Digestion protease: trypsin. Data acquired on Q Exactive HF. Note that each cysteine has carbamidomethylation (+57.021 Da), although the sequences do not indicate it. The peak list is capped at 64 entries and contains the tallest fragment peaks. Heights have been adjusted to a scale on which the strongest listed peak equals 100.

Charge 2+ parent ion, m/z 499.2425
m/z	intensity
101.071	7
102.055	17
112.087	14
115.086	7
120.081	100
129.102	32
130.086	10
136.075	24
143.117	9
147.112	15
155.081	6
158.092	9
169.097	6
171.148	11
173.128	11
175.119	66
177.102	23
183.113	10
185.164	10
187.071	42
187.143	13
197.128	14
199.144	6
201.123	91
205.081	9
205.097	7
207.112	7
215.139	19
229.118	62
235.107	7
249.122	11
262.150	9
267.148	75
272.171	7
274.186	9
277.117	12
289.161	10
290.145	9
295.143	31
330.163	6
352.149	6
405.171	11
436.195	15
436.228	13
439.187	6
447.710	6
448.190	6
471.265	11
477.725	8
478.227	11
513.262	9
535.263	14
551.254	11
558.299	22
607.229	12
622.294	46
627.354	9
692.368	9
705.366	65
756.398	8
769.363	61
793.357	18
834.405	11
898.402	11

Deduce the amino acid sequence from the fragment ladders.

The precursor m/z of 499.2425 at charge 2+ translates to a neutral mass of 996.470 Da.

Here is the y series, read from the C-terminus and starting from water plus a proton (19.018):
y1 175.119: +156.101 = R
y2 289.161: +114.042 = N
y3 436.195: +147.034 = M(+15.99)
y4 535.263: +99.068 = V
y5 622.294: +87.031 = S
y6 769.363: +147.069 = F
y7 898.402: +129.039 = E
MH+ exceeds the last y ion by 99.08, corresponding to V

We match the spectrum to VEFSVM(ox)NR, calculated mass 996.470 Da.

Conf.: 99%
Peaks accounted for: 175.119 is y1+ +R, 289.161 is y2+ +N, 436.195 is y3+ +M(ox), 535.263 is y4+ +V, 622.294 is y5+ +S, 769.363 is y6+ +F, 898.402 is y7+ +E, 229.118 is b2+ +VE, 158.092 is y1-NH3+, 471.265 is y4-CH4SO+, 558.299 is y5-CH4SO+, 705.366 is y6-CH4SO+, 834.405 is y7-CH4SO+, 201.123 is a2+, 102.055 is immonium E, 112.087 is immonium R-NH3, 120.081 is immonium F